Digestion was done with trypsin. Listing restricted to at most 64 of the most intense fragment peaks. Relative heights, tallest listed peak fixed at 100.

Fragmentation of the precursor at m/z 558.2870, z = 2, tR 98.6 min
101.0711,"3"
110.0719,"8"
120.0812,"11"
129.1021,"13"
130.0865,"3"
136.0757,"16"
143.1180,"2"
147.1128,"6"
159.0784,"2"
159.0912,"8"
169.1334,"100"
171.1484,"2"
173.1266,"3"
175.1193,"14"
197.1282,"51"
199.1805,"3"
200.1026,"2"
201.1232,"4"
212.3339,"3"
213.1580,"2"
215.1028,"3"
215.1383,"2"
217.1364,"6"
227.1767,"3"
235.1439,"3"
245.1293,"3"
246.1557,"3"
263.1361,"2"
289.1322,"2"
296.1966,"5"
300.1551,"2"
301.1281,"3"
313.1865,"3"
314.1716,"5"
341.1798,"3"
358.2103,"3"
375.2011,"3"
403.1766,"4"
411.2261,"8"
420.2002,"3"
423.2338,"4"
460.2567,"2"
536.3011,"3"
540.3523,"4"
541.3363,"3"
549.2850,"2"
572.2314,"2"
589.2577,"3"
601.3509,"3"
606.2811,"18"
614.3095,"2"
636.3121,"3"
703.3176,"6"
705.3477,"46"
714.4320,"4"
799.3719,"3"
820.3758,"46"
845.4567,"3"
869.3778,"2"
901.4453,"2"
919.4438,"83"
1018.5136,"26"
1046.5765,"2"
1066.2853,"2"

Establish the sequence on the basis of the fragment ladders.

The precursor m/z of 558.2870 at charge 2+ translates to a neutral mass of 1114.559 Da.

y series, reading in from the C-terminus, initial value water plus a proton (19.018):
y1 175.1193: +156.1015 = R
y3 420.2002: +245.0809 = possibly M + N
y4 606.2811: +186.0809 = W
y5 705.3477: +99.0666 = V
y6 820.3758: +115.0281 = D
y7 919.4438: +99.0680 = V
y8 1018.5136: +99.0698 = V
MH+ minus the last y ion: 97.05 = P

For the b series, read from the N-terminus and start from a proton (1.007):
b2 197.1282: +196.1209 = possibly P + V
b3 296.1966: +99.0684 = V
b4 411.2261: +115.0295 = D

Sequence with mass gaps: PVVDVW(245.0809 Da)R.

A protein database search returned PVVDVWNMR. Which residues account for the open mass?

245.0809 Da is NM, whose residues add up to 245.083.
The whole peptide comes to 1114.559 Da, against 1114.559 measured.

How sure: 0.99
Interpreted peaks: a2+ = 169.1334; y7+ = 919.4438; b2+ = 197.1282; y6+ = 820.3758; y5+ = 705.3477; y8+ = 1018.5136; y4+ = 606.2811; y1+ = 175.1193; W immonium = 159.0912; b4+ = 411.2261; int. VVD = 314.1716; b3+ = 296.1966; y3-NH3+ = 403.1766; y4-NH3+ = 589.2577; int. VD = 215.1028; y3+ = 420.2002; int. WN = 301.1281; y2-NH3+ = 289.1322; parent-H2O++ = 549.2850